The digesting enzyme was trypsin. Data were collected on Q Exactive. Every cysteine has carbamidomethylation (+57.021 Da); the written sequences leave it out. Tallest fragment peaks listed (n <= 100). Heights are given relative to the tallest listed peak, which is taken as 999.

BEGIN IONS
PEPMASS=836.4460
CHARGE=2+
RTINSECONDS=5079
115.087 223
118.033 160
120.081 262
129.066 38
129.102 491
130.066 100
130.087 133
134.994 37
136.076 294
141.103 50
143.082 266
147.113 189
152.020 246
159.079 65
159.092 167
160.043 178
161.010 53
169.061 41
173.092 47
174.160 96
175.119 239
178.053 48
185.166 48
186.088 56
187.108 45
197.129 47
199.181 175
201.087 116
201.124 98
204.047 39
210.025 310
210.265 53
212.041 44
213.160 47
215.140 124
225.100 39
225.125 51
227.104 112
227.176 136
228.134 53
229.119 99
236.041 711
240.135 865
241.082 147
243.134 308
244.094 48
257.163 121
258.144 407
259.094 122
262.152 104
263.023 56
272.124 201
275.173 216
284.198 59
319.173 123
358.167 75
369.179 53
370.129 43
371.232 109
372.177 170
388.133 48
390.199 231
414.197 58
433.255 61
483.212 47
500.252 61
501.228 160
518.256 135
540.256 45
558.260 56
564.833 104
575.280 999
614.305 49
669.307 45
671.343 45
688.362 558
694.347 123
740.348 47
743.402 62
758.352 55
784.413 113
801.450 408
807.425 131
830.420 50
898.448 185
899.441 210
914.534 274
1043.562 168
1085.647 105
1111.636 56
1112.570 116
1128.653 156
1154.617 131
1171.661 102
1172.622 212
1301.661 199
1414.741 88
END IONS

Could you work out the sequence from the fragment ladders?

The precursor ion (m/z 836.4460, charge 2+) has a neutral mass of 1670.877 Da.

y ladder, read from the C-terminal end, beginning with water plus a proton (19.018):
y1 147.113: +128.095 = K
y2 275.173: +128.060 = Q
y3 390.199: +115.026 = D
y4 518.256: +128.057 = Q
y5 575.280: +57.024 = G
y6 688.362: +113.082 = L/I
y7 801.450: +113.088 = L/I
y8 914.534: +113.084 = L/I
y9 1043.562: +129.028 = E
y10 1172.622: +129.060 = E
y11 1301.661: +129.039 = E
y12 1414.741: +113.080 = L/I
How far from the last y ion to MH+? 257.14 = tentatively E + K, or R + T, order unknown

From a start of one proton (1.007), the b ions read from the N-terminal end:
b2 159.079: +158.072 = tentatively A + S, or G + T, order unknown
b3 258.144: +99.065 = V
b4 371.232: +113.088 = L/I
b? 758.352: +387.120 = an open gap
b? 1154.617: +396.265 = an open gap

Putting the steps together: {158.072}VLEEELLLGQDQK. This is not a full sequence. L stands for leucine or isoleucine, which have the same mass.

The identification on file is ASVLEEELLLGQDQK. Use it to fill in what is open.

Gap 158.072 -> AS (158.069)
Calculated mass 1670.873 Da; observed 1670.877 Da.

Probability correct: 99%
Matched peaks: {"129.102": "y(1)-H2O+", "130.087": "y(1)-NH3+", "147.113": "y(1)+", "159.079": "b(2)+", "185.166": "VL-CO internal", "186.088": "GQ internal", "187.108": "SV internal", "199.181": "LL-CO internal", "213.160": "VL internal", "215.140": "LE-CO internal", "225.125": "LE-H2O internal", "227.176": "LL internal", "240.135": "b(3)-H2O+", "241.082": "EE-H2O internal", "243.134": "LE internal", "244.094": "QD internal", "257.163": "y(2)-H2O+", "258.144": "b(3)+", "259.094": "EE internal", "275.173": "y(2)+", "284.198": "LLG internal", "371.232": "b(4)+", "372.177": "LEE internal", "388.133": "EEE internal", "390.199": "y(3)+", "414.197": "LGQD internal", "500.252": "y(4)-H2O+", "501.228": "y(4)-NH3+", "518.256": "y(4)+", "558.260": "y(5)-NH3+", "575.280": "y(5)+", "671.343": "y(6)-NH3+", "688.362": "y(6)+", "740.348": "b(7)-H2O+", "758.352": "b(7)+", "784.413": "y(7)-NH3+", "801.450": "y(7)+", "914.534": "y(8)+", "1043.562": "y(9)+", "1154.617": "b(11)+", "1172.622": "y(10)+", "1301.661": "y(11)+", "1414.741": "y(12)+"}